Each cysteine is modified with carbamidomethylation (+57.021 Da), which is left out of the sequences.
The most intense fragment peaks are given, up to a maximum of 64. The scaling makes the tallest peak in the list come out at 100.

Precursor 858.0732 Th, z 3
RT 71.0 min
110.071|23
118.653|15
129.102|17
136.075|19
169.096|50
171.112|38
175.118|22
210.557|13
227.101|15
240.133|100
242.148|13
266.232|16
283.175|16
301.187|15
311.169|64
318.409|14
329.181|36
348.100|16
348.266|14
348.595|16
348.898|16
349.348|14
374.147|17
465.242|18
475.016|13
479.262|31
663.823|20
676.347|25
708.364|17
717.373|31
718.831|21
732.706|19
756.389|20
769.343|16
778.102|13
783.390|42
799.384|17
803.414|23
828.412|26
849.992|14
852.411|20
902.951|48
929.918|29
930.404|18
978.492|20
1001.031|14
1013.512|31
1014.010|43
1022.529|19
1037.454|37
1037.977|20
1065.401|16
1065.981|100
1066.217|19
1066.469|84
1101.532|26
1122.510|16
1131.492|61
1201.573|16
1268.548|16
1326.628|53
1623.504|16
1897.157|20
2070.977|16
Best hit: LGASLGGSASSFTPAHPSDDAGPPYGR
Probability: 0.90
Mods: none; Molecular formula: C111H166N32O39; Monoisotopic mass: 2571.1990 Da; Protein match: Uncharacterized protein (Mp_7g08290, A0AAF6BXD1); Organism: Marchantia polymorpha; Observed mass: 2571.198 Da; Residues whose order the peaks leave open: L1-G2, G7-A9, S10-F12, P14-A15, P17-D20, A21-G26
Fragment ions: y22^2+ at 1065.98 | b4-H2O at 311.17 | y11 at 1131.49 | b10-H2O at 783.39 | b2 at 171.11 | y21^2+ at 1037.45 | b4 at 329.18 | y7 at 717.37 | y18^2+ at 929.92 | immonium H at 110.07 | y1 at 175.12 | y14^2+ at 718.83 | precursor-NH3^3+ at 852.41 | immonium Y at 136.08 | y9-NH3 at 930.40 | y25^2+ at 1201.57 | y12 at 1268.55 | y23^2+ at 1122.51 | y15^2+ at 769.34 | a4 at 301.19 | b3 at 242.15

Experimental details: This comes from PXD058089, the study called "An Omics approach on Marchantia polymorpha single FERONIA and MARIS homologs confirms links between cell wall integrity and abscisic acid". Taxon: Marchantia polymorpha. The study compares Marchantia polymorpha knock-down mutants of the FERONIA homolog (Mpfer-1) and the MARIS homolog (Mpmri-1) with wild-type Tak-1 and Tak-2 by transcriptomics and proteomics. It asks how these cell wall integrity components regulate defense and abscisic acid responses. The sample: run type: fraction series; material: thallus with rhizoids; pooled conditions: Tak-1, Tak-2, Mpfer-1, Mpmri-1; extract: strong cation exchange fractionation; fraction: SCX fraction 8. The digest was prepared with trypsin. Acquisition details: instrument Q Exactive Plus, fragmentation HCD.